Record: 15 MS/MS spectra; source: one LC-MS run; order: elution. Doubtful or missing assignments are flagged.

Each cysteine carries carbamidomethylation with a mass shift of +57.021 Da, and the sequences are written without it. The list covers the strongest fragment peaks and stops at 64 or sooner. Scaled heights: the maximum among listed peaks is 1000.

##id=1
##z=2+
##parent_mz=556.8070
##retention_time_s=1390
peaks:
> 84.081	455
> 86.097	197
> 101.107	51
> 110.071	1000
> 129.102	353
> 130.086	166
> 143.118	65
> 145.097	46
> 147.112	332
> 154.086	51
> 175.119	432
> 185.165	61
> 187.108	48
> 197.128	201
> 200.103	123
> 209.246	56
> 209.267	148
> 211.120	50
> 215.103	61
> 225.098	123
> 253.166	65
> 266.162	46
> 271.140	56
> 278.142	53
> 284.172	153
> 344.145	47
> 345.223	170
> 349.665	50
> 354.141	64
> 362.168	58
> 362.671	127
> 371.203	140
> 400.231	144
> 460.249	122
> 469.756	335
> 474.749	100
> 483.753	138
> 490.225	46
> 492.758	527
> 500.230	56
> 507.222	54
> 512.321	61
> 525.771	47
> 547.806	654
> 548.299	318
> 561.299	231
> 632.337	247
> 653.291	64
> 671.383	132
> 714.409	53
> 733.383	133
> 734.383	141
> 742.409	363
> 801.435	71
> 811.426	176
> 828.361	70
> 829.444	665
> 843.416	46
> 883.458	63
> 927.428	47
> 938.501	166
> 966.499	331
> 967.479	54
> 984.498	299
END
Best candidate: LRLETESHK
Assignment confidence: 99%
Other possibilities: nothing close
Monoisotopic mass: 1111.5986 Da; Error: +0.8 ppm; Share of listed intensity explained: 54%; Bonds covered: 5 of 8; Precursor neutral mass: 1111.599 Da
Matched peaks: imm. K-NH3 (84.081); imm. L/I (86.097); imm. K (101.107); imm. H (110.071); y1-H2O (129.102); y1-NH3 (130.086); y1 (147.112); int SH (225.098); b2-NH3 (253.166); y2-H2O (266.162); y2 (284.172); int ESH (354.141); y3 (371.203); b8-H2O 2+ (474.749); b8 2+ (483.753); b4 (512.321); prec-H2O 2+ (547.806); a6 (714.409); b6 (742.409); b7-H2O (811.426); b7 (829.444); y7 (843.416); a8 (938.501); b8 (966.499)

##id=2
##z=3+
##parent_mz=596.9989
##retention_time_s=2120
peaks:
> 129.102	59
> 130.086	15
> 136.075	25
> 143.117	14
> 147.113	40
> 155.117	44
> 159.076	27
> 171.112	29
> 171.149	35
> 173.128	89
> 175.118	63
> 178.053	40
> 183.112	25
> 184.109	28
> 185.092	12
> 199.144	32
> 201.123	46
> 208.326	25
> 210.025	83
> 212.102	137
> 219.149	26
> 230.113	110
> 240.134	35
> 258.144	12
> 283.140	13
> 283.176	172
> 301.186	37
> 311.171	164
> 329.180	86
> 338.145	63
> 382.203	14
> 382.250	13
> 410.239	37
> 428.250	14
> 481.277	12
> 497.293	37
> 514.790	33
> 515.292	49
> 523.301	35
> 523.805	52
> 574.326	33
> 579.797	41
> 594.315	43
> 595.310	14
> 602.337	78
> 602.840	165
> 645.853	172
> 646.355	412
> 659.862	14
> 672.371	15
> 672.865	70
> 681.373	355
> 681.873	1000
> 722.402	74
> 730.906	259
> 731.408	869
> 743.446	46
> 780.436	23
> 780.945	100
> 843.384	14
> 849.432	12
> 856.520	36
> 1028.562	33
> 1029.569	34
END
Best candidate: AGTVVASGTPVVRPHGQR
Assignment confidence: 90%
Other possibilities: nothing close
Monoisotopic mass: 1787.9755 Da; Error: -0.3 ppm; Share of listed intensity explained: 32%; Bonds covered: 8 of 17; Precursor neutral mass: 1787.975 Da
Matched peaks: y1 (175.118); b3-H2O (212.102); b3 (230.113); int GTV-H2O (240.134); int GTV (258.144); a4 (301.186); b4-H2O (311.171); b4 (329.180); b5-H2O (410.239); b5 (428.250); b6-H2O (481.277); y9-NH3 2+ (514.790); y9 2+ (523.301); y5 (594.315); y11 2+ (602.337); y12 2+ (645.853); y13-H2O 2+ (672.371); y13-NH3 2+ (672.865); y13 2+ (681.373); y14 2+ (730.906); y15 2+ (780.436); y9-NH3 (1028.562); y9-NH3 isotope (1029.569)

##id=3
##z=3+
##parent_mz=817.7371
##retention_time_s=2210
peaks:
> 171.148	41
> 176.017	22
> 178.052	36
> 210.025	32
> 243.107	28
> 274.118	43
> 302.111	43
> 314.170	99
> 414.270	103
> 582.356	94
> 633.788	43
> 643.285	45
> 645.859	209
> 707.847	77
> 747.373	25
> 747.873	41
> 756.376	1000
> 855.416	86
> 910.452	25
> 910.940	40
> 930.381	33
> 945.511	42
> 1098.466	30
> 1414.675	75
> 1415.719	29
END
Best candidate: VVDWNQPTPPGGEEPEHPAPAVK
Assignment confidence: 90%
Other possibilities: nothing close
Monoisotopic mass: 2450.1866 Da; Error: +1.2 ppm; Share of listed intensity explained: 80%; Bonds covered: 7 of 22; Precursor neutral mass: 2450.189 Da
Matched peaks: a2 (171.148); int NQ (243.107); int DW-CO (274.118); int DW (302.111); b3 (314.170); y4 (414.270); y6 (582.356); y14 2+ (707.847); y15-H2O 2+ (747.373); y15-NH3 2+ (747.873); y15 2+ (756.376); y17 2+ (855.416); y18-H2O 2+ (910.452); y18-NH3 2+ (910.940); y9 (945.511); y14 (1414.675)

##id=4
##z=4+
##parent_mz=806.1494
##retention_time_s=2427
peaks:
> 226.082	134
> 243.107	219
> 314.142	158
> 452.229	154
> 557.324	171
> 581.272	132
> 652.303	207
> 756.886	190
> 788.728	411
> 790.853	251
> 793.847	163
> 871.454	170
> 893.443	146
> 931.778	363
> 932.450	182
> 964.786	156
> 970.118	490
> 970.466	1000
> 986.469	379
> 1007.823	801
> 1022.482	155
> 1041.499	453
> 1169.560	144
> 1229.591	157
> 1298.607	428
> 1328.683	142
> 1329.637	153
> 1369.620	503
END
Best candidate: VTLDENADFRQPGHEALVDKDAENPLEAK
Assignment confidence: 90%
Other possibilities: nothing close
Monoisotopic mass: 3220.5636 Da; Error: +1.5 ppm; Share of listed intensity explained: 55%; Bonds covered: 11 of 28; Precursor neutral mass: 3220.568 Da
Matched peaks: y5 (557.324); b10 2+ (581.272); y14 2+ (756.886); y21 3+ (788.728); y8 (871.454); y25 3+ (931.778); y26 3+ (970.118); y9 (986.469); y27 3+ (1007.823); y19-NH3 2+ (1022.482); y28 3+ (1041.499); y11 (1229.591); b12-NH3 (1369.620)

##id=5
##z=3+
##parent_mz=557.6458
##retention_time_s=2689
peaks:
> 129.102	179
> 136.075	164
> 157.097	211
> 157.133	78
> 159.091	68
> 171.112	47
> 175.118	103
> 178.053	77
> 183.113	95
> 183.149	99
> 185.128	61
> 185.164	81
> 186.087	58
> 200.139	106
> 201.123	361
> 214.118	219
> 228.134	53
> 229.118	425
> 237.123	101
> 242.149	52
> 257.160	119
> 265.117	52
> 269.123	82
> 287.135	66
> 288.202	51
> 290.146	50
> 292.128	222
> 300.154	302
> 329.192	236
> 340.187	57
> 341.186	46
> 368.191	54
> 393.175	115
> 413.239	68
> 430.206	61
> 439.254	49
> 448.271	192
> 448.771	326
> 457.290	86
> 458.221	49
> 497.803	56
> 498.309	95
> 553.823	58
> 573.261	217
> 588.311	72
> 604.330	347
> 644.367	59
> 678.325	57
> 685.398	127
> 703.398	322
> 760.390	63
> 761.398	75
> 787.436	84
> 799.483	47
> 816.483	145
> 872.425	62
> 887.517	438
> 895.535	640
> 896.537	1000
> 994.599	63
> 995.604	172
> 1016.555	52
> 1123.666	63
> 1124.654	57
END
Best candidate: VGGATYQVPIEVKPGR
Assignment confidence: 99%
Other possibilities: nothing close
Monoisotopic mass: 1669.9152 Da; Error: +0.2 ppm; Share of listed intensity explained: 29%; Bonds covered: 8 of 15; Precursor neutral mass: 1669.916 Da
Matched peaks: a2 (129.102); imm. Y (136.075); b2 (157.097); y1 (175.118); int GGA (186.087); b3 (214.118); int GGAT (287.135); y3 (329.192); int PIE (340.187); b5-H2O (368.191); int TYQ (393.175); int VPIE (439.254); y8 2+ (448.271); y4 (457.290); y9 2+ (497.803); y6 (685.398); y8 (895.535); y9 (994.599)

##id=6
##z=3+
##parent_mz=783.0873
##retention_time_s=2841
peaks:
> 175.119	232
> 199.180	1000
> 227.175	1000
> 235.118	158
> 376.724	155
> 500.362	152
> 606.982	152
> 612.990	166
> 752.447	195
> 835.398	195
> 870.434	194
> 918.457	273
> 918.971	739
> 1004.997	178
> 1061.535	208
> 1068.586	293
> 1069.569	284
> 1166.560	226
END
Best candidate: LLLGDPHGEYALGASTHDLVLR
Assignment confidence: 90%
Other possibilities: nothing close
Monoisotopic mass: 2346.2332 Da; Error: +2.9 ppm; Share of listed intensity explained: 60%; Bonds covered: 6 of 21; Precursor neutral mass: 2346.240 Da
Matched peaks: y1 (175.119); a2 (199.180); b2 (227.175); int PH (235.118); y6 2+ (376.724); y4 (500.362); y6 (752.447); y17 2+ (918.457); y10 (1068.586)

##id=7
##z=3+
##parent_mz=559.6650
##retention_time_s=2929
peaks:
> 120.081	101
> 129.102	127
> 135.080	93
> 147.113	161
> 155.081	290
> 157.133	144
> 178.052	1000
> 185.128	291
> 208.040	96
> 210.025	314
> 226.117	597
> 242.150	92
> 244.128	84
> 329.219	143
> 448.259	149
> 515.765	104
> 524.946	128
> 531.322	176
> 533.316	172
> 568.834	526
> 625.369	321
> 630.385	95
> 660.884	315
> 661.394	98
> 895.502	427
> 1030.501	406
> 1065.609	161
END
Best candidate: ATAIALAGLGAHVVLSGR
Assignment confidence: 90%
Other possibilities: nothing close
Monoisotopic mass: 1675.9733 Da; Error: -0.1 ppm; Share of listed intensity explained: 58%; Bonds covered: 8 of 17; Precursor neutral mass: 1675.973 Da
Matched peaks: b2-H2O (155.081); int AI-CO (157.133); int AI (185.128); b3-H2O (226.117); int LAG (242.150); b3 (244.128); y9 2+ (448.259); y5 (531.322); y11 2+ (533.316); y12 2+ (568.834); y13 2+ (625.369); y6 (630.385); y14 2+ (660.884); y9 (895.502); y11 (1065.609)

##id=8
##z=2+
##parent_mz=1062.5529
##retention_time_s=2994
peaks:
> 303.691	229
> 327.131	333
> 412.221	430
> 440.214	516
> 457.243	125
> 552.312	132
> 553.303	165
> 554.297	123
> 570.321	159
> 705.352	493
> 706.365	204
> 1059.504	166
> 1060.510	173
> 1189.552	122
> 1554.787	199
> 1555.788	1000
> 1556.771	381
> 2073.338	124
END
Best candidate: QGTGLLPVAVEGPEAPGFADAK
Assignment confidence: 60%
Other possibilities: something else (confidence 40%)
Precursor neutral mass: 2123.091 Da
Matched peaks: b4-NH3 (327.131); b5-NH3 (440.214); b5 (457.243); b6-H2O (552.312); b6 (570.321); y7 (705.352); y11 (1059.504); y11 isotope (1060.510)

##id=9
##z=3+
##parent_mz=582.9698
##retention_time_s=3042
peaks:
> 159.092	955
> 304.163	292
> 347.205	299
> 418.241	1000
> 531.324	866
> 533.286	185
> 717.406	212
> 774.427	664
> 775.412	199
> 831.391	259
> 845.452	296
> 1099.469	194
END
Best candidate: FGVVAGANDAAGWLATAR
Assignment confidence: 90%
Other possibilities: nothing close
Monoisotopic mass: 1745.8849 Da; Error: +1.5 ppm; Share of listed intensity explained: 89%; Bonds covered: 8 of 17; Precursor neutral mass: 1745.888 Da
Matched peaks: imm. W (159.092); b3 (304.163); y3 (347.205); y4 (418.241); y5 (531.324); y6 (717.406); y7 (774.427); b9 (831.391); y8 (845.452)

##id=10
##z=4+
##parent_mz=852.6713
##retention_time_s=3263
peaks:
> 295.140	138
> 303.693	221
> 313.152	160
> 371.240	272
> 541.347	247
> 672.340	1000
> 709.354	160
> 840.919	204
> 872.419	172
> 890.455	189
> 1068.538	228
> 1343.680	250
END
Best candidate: AEPGSAPDIAYEAGADLVGWAHNETSTGVAVPVR
Assignment confidence: 60%
Other possibilities: something else (confidence 40%)
Precursor neutral mass: 3406.656 Da
Matched peaks: y3 (371.240); y5 (541.347); y16 2+ (840.919); y17 2+ (890.455); y21 2+ (1068.538)

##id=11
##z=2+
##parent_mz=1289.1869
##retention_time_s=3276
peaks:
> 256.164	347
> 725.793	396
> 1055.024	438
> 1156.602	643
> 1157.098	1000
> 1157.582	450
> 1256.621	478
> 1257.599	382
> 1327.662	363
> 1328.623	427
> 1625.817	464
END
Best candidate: AIAITPGLESPTVAPLADDDWVAVR
Assignment confidence: 60%
Other possibilities: something else (confidence 40%)
Precursor neutral mass: 2576.359 Da
Matched peaks: b3 (256.164); y11 (1256.621); y12 (1327.662)

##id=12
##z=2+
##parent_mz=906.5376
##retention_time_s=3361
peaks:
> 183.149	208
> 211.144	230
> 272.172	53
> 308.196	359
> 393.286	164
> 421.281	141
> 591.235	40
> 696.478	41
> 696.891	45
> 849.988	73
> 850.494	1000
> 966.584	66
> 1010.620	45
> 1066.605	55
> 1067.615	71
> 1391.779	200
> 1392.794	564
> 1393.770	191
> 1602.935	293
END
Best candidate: LPPLPDLTGPDVLLVPR
Assignment confidence: 90%
Other possibilities: nothing close
Monoisotopic mass: 1811.0557 Da; Error: +2.7 ppm; Share of listed intensity explained: 42%; Bonds covered: 7 of 16; Precursor neutral mass: 1811.061 Da
Matched peaks: a2 (183.149); b2 (211.144); y2 (272.172); b3 (308.196); a4 (393.286); b4 (421.281); y6 (696.478); y16 2+ (849.988); y10 (1066.605); y10 isotope (1067.615); y13 (1391.779)

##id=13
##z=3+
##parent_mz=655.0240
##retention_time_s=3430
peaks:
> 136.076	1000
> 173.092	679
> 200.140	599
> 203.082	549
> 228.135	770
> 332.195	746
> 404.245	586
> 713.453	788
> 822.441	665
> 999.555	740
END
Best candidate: FALIYQEVDGNPVIVASK
Assignment confidence: 60%
Other possibilities: something else (confidence 40%)
Precursor neutral mass: 1962.050 Da
Matched peaks: imm. Y (136.076); b3 (332.195); y4 (404.245); y7 (713.453); y10 (999.555)

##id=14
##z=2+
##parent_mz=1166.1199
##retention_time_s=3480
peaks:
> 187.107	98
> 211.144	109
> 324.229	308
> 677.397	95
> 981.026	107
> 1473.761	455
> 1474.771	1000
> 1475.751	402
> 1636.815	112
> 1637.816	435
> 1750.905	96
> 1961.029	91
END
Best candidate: SVGQPLLYPDNSLGLVENFLR
Assignment confidence: 60%
Other possibilities: something else (confidence 40%)
Precursor neutral mass: 2330.225 Da
Matched peaks: b2 (187.107); int PLL (324.229); b7-H2O (677.397); y13 (1473.761); y14 (1636.815)

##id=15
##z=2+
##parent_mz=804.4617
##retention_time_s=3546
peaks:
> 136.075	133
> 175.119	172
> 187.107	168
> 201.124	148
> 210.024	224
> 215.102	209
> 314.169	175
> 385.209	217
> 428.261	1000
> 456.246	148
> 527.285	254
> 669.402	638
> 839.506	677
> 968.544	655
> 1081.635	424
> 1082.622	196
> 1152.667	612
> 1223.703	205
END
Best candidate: ELAAAALEGIGAIPGVR
Assignment confidence: 99%
Other possibilities: nothing close
Monoisotopic mass: 1606.9043 Da; Error: +2.9 ppm; Share of listed intensity explained: 83%; Bonds covered: 9 of 16; Precursor neutral mass: 1606.909 Da
Matched peaks: y1 (175.119); b3 (314.169); b4 (385.209); y4 (428.261); b5 (456.246); b6 (527.285); y7 (669.402); y9 (839.506); y10 (968.544); y11 (1081.635); y12 (1152.667); y13 (1223.703)

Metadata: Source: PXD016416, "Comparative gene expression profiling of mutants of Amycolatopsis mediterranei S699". Taxon: Amycolatopsis mediterranei S699. Proteome profiling compares wild type Amycolatopsis mediterranei S699 with the mutant DCO#34, which produces 24-desmethylrifamycin B, at 42 h and 96 h of growth to study how rifamycin and its analog are made. A strain that does not produce the analog serves as negative control. Sample conditions: material: cells. Digested with trypsin. The mass spectrometer used for acquisition was Q Exactive.